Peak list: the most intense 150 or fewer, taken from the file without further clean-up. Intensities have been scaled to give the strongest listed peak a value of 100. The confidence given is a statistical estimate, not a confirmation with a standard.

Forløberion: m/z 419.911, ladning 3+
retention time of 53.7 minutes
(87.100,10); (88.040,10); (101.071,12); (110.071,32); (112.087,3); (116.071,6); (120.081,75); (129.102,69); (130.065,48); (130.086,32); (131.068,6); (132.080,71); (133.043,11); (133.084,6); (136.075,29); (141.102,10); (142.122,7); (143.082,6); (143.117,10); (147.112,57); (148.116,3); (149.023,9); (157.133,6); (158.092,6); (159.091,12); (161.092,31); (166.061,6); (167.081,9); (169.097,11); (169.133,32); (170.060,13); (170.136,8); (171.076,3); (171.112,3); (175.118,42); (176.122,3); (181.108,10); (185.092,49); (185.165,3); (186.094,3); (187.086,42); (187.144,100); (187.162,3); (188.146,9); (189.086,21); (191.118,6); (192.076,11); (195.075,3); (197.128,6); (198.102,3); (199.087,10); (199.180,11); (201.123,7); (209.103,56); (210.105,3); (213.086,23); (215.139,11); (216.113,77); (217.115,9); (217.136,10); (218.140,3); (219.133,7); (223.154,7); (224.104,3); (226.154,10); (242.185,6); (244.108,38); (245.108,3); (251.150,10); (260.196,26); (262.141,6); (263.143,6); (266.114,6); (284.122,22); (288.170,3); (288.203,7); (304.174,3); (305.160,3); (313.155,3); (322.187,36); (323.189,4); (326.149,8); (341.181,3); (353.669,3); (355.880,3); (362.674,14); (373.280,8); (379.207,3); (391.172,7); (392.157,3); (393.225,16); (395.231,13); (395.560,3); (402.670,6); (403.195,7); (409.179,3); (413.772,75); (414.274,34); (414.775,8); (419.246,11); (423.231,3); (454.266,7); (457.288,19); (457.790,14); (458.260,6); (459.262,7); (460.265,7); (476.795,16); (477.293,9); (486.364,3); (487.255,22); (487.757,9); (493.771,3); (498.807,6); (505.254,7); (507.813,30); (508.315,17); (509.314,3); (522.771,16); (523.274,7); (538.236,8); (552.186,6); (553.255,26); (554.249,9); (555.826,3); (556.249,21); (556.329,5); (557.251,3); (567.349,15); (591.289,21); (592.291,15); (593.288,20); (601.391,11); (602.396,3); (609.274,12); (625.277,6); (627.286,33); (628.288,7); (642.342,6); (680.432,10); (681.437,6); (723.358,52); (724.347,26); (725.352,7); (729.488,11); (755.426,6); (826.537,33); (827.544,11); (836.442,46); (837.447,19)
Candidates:
* GWTSPKDIILK - 99%
Mods: none
Elemental formula: C59H96N14O16
Matched intensity: 33%
Backbone bonds with an ion: 9 of 10
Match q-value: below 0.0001
Taxon: Nasonia vitripennis
Order not fixed by the main ion series: G1-W2
Labelled peaks:
  88.040 imm D
  129.102 y_1-H2O
  130.086 y_1-NH3
  147.112 y_1
  148.116 y_1+i
  159.091 imm W
  187.144 y_3²⁺
  216.113 a_2
  217.115 a_2+i
  242.185 y_2-H2O
  244.108 b_2
  245.108 b_2+i
  260.196 y_2
  341.181 int. PKD
  373.280 y_3
  413.772 y_7²⁺
  414.274 y_7²⁺+i
  414.775 y_7²⁺+2i
  454.266 int. PKDI
  457.288 y_8²⁺
  457.790 y_8²⁺+i
  486.364 y_4
  498.807 y_9-H2O²⁺
  507.813 y_9²⁺
  508.315 y_9²⁺+i
  567.349 int. PKDII
  601.391 y_5
  602.396 y_5+i
  680.432 int. PKDIIL
  681.437 int. PKDIIL+i
  729.488 y_6
  826.537 y_7
  827.544 y_7+i
Looks chimeric with: TIAHLGLC(cam)AFR, 3+, precursor 420.23. Ions: y_1 175.118, b_2 215.139, y_2 322.187, y_3 393.225, b_4 423.231, y_4 553.255, y_6 723.358, y_7 836.442

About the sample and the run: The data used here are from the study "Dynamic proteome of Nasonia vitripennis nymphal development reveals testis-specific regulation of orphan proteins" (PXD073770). organism=Nasonia vitripennis. enzyme=trypsin. Spectrometer: Q Exactive HF.